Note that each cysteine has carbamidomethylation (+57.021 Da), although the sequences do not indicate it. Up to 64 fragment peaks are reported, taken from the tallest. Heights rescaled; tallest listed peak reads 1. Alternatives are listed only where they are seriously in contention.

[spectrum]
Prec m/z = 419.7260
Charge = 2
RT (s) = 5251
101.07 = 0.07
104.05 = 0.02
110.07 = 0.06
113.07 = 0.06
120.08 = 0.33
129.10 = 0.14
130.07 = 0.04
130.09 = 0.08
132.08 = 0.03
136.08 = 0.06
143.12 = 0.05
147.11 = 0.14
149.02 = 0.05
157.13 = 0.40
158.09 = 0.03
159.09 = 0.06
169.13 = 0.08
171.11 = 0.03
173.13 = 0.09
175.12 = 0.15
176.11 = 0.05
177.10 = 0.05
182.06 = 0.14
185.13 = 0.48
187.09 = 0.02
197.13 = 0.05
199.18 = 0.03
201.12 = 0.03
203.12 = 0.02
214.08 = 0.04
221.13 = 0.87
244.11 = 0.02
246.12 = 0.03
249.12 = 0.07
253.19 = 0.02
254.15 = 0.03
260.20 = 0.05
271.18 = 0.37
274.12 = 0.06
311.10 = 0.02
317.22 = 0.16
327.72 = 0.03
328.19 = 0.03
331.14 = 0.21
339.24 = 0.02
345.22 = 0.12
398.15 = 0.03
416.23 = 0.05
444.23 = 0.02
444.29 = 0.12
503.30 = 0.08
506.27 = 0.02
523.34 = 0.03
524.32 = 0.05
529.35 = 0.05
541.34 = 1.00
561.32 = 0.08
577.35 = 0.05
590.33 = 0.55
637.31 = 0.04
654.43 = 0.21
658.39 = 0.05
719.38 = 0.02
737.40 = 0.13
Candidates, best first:
* TFSWGIK | secure, 99%
Mods: none
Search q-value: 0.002
Taxon: Mus musculus
Measured neutral mass: 837.437 Da
Stretches of unproven order: none
Fragment ions: 120.08 = imm. F, 129.10 = y1-H2O, 130.09 = y1-NH3, 147.11 = y1, 159.09 = imm. W, 221.13 = a2, 249.12 = b2, 260.20 = y2, 317.22 = y3, 331.14 = internal SWG, 444.23 = internal SWGI, 503.30 = y4, 590.33 = y5, 719.38 = y6-H2O, 737.40 = y6
Probable co-eluting peptide: ALLPVGIR (2+, m/z 419.78): 175.12 = y1, 185.13 = b2, 345.22 = y3, 444.29 = y4, 541.34 = y5, 654.43 = y6

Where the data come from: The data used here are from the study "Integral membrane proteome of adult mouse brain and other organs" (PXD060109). Sample from Mus musculus. Recorded for this sample: genotype: wild type; material: intestine; extract: integral membrane fraction (carbonate-extracted); time: adult. Protein cleavage by trypsin.